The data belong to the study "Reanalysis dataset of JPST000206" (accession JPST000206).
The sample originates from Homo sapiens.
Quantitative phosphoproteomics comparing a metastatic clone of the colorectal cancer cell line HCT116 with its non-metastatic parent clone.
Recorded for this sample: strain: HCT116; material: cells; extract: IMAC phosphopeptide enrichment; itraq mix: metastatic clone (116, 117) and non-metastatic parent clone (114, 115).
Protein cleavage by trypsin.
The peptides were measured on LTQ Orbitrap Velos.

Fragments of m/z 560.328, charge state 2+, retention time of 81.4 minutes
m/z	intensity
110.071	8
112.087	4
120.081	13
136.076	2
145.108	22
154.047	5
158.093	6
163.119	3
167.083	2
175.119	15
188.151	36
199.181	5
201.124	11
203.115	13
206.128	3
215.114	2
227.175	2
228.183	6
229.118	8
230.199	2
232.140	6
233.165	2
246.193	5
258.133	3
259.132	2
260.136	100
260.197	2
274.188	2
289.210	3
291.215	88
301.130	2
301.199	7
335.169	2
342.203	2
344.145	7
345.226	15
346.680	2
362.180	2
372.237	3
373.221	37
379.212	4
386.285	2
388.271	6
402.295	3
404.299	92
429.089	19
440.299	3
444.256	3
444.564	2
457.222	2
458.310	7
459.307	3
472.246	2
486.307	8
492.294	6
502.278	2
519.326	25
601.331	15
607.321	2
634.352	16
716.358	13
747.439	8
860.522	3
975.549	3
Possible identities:
1. [iTRAQ4plex]-DLLDDLK[iTRAQ4plex], probability 60%
2. [iTRAQ4plex]-DLIDDLK[iTRAQ4plex], probability 35%
Assignments under the best match: cleaved tag at 145.11; int LL-CO at 199.18; int LD-CO at 201.12; int LL at 227.18; int LD at 229.12; a1 at 232.14; b1 at 260.14; y1-NH3 at 274.19; y1 at 291.22; int LLD at 342.20; int LDD at 344.15; a2 at 345.23; b2 at 373.22; y2-H2O at 386.29; y2 at 404.30; int LLDD at 457.22; a3 at 458.31; a3 M+1 at 459.31; b3 at 486.31; y3 at 519.33; b4 at 601.33; y4 at 634.35; b5 at 716.36; y5 at 747.44; y6 at 860.52